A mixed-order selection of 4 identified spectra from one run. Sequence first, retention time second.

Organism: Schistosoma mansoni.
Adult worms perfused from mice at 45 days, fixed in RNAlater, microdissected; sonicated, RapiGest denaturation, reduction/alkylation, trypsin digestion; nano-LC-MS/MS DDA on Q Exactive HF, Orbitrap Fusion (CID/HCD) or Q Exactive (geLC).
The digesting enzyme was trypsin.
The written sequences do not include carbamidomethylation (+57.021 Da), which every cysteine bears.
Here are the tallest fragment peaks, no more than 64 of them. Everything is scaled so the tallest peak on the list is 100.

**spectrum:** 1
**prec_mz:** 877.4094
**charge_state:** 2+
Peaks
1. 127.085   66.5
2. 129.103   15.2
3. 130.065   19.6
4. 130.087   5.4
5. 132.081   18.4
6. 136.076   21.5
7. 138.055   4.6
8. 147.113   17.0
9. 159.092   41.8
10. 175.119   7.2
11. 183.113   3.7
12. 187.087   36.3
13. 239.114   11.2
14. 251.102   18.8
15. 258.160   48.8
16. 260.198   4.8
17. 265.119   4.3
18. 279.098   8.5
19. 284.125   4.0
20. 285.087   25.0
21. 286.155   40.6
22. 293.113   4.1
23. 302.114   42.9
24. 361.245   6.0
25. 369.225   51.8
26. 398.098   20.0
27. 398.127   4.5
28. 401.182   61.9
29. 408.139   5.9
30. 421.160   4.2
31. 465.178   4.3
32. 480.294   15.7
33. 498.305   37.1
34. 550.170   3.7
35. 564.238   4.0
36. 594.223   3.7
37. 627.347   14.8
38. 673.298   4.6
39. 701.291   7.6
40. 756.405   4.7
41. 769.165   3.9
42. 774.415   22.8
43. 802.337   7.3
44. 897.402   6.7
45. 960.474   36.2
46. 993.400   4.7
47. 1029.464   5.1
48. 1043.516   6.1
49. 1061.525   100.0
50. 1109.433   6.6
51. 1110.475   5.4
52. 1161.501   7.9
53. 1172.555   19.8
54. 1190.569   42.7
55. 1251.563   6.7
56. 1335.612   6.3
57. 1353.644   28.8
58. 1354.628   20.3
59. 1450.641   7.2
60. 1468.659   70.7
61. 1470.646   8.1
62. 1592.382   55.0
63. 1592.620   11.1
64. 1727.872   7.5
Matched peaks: 147.113 is y1; 260.198 is y2; 361.245 is y3; 498.305 is y4; 627.347 is y5; 774.415 is y6; 960.474 is y8; 1061.525 is y9; 1190.569 is y10; 1353.644 is y11; 1468.659 is y12; 286.155 is b2; 401.182 is b3; 129.103 is y1-18; 130.087 is y1-17; 480.294 is y4-18; 756.405 is y6-18; 1043.516 is y9-18; 1172.555 is y10-18; 1335.612 is y11-18; 1450.641 is y12-18; 258.160 is a2; 239.114 is internal-HT; 251.102 is internal-DY-28; 265.119 is internal-YE-28; 279.098 is internal-DY; 293.113 is internal-YE; 302.114 is internal-WD; 408.139 is internal-DYE; 465.178 is internal-WDY; 594.223 is internal-WDYE; 136.076 is imm. Y; 159.092 is imm. W
Top hit: VWDYETGEFEHTLK
Chance of being right: 0.99
Recorded at 49.9 min

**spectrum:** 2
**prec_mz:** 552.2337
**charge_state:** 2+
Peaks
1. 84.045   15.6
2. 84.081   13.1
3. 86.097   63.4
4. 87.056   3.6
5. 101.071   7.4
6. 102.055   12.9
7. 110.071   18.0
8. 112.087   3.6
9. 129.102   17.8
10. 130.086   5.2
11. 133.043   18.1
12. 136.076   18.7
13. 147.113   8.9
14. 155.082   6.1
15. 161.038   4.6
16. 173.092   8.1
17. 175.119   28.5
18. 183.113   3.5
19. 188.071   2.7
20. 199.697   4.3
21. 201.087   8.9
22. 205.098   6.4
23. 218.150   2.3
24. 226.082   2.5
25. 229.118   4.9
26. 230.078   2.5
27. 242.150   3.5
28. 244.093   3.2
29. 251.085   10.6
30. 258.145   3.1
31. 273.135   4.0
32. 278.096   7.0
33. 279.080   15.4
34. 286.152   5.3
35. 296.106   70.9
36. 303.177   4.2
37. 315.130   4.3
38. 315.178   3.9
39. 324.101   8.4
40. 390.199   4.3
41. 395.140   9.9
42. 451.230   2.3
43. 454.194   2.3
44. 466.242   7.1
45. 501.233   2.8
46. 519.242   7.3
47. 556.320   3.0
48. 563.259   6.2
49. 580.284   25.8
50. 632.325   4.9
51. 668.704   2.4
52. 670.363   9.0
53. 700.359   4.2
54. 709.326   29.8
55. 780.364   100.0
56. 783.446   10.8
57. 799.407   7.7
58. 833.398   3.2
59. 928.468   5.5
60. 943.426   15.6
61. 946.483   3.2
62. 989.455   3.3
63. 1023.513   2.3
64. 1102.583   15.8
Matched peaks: 175.119 is y1; 303.177 is y2; 466.242 is y3; 580.284 is y4; 709.326 is y5; 780.364 is y6; 943.426 is y7; 324.101 is b2; 395.140 is b3; 286.152 is y2-17; 563.259 is y4-17; 133.043 is a1; 296.106 is a2; 173.092 is internal-AE-28; 201.087 is internal-AE; 226.082 is internal-EN-18; 244.093 is internal-EN; 315.130 is internal-AEN; 84.045 is imm. E-18; 87.056 is imm. N; 101.071 is imm. Q; 102.055 is imm. E; 112.087 is imm. R-17; 136.076 is imm. Y
Top hit: CYAENYQR
Chance of being right: 0.99
Probable co-eluting peptide: LDNQIENEK (2+), giving 147.113 is y1; 229.118 is b2; 390.199 is y3; 519.242 is y4; 632.325 is y5; 989.455 is y8
Recorded at 22.7 min

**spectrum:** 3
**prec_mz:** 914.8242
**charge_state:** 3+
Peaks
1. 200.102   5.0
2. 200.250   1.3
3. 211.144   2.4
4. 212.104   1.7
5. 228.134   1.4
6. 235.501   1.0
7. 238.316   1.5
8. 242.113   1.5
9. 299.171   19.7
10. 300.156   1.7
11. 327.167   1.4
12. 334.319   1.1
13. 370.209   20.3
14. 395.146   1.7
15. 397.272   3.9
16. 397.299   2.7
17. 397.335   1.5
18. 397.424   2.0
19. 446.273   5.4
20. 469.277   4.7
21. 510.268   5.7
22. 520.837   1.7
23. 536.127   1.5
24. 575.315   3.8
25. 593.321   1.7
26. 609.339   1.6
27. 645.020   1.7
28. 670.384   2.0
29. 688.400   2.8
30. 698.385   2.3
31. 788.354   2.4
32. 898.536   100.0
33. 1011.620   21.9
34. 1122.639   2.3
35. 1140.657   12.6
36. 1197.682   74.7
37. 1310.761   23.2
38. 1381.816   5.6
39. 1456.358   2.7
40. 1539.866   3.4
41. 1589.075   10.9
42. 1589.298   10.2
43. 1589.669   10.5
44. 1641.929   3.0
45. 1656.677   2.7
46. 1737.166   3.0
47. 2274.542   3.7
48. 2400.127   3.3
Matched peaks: 446.273 is y4; 575.315 is y5; 688.400 is y6; 898.536 is y8; 1011.620 is y9; 1140.657 is y10; 1197.682 is y11; 1310.761 is y12; 1381.816 is y13; 1539.866 is y15; 299.171 is b3; 370.209 is b4; 469.277 is b5; 698.385 is b8; 670.384 is y6-18; 609.339 is b7-18; 200.102 is internal-QA; 211.144 is internal-IP; 228.134 is internal-VQ; 300.156 is internal-LGE
Top hit: AVQAVSAAFEGATGTALGEIPLIEASIR
Chance of being right: 0.98
Recorded at 82.8 min

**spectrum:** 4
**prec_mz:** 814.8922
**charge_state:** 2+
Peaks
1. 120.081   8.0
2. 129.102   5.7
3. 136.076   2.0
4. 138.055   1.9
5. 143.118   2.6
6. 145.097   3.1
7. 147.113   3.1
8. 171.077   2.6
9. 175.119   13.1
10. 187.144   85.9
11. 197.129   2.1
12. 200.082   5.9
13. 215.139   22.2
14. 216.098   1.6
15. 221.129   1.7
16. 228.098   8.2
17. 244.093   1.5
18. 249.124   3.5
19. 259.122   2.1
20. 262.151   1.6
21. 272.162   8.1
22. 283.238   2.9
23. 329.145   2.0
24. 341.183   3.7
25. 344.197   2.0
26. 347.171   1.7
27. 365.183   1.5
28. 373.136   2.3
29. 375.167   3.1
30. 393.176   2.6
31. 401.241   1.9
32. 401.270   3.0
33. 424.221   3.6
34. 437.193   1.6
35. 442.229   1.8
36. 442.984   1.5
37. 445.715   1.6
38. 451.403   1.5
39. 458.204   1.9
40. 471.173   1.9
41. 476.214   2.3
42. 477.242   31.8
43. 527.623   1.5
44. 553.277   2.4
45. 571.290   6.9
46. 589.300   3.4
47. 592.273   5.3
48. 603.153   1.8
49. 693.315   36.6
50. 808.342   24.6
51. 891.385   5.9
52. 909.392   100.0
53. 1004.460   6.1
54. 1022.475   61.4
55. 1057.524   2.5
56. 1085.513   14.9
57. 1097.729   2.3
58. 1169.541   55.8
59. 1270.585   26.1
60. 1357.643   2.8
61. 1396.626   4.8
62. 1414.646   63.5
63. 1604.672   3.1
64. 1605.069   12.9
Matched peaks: 175.119 is y1; 262.151 is y2; 477.242 is y4; 592.273 is y5; 693.315 is y6; 808.342 is y7; 909.392 is y8; 1022.475 is y9; 1169.541 is y10; 1270.585 is y11; 1414.646 is y13; 215.139 is b2; 272.162 is b3; 891.385 is y8-18; 1004.460 is y9-18; 1396.626 is y13-18; 197.129 is b2-18; 341.183 is b4-18; 442.229 is b5-18; 589.300 is b6-18; 187.144 is a2; 216.098 is internal-SQ; 221.129 is internal-TF-28; 249.124 is internal-TF; 393.176 is internal-GSTF; 120.081 is imm. F
Top hit: TIGSTFITDTDSQSR
Chance of being right: 0.99
Recorded at 45.2 min